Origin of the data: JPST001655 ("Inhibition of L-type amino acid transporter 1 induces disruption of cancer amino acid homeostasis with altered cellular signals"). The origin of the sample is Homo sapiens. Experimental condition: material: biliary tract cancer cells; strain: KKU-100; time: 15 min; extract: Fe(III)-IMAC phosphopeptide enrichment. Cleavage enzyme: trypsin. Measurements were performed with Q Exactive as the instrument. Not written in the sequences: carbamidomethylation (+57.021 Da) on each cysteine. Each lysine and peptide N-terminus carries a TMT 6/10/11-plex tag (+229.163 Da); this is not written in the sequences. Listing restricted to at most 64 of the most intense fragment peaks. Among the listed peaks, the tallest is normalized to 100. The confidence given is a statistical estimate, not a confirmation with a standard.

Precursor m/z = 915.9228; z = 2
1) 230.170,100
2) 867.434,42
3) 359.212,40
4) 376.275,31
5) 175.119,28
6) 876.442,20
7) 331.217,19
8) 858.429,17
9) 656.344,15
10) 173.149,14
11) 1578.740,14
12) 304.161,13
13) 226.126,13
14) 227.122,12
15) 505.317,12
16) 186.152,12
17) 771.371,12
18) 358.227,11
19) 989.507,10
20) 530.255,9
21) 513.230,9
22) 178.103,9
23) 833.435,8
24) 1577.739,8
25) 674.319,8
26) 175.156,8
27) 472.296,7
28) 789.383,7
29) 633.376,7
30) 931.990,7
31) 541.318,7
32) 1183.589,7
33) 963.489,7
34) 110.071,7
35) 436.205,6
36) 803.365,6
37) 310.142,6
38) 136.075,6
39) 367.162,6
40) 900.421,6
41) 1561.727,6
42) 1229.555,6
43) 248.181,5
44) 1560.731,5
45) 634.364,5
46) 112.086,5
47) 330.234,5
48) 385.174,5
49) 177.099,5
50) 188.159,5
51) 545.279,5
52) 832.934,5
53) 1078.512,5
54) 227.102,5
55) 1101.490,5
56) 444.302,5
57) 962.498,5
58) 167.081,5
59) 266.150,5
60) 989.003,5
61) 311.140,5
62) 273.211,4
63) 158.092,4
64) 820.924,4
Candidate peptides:
- EGEEAT(ph)AEAEEK, near certain
Modifications: phosphorylation on T6
Calculated mass: 1829.8338 Da
Bonds covered: 6 of 11
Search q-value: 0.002
Protein: Protein flightless-1 homolog (FLII, Q13045)
Location: 963-974
Taxon: Homo sapiens
Observed mass: 1829.831 Da
What each peak is: [(376.275, "y1"), (505.317, "y2"), (634.364, "y3"), (359.212, "b1"), (545.279, "b3"), (674.319, "b4"), (331.217, "a1"), (230.170, "intact tag")]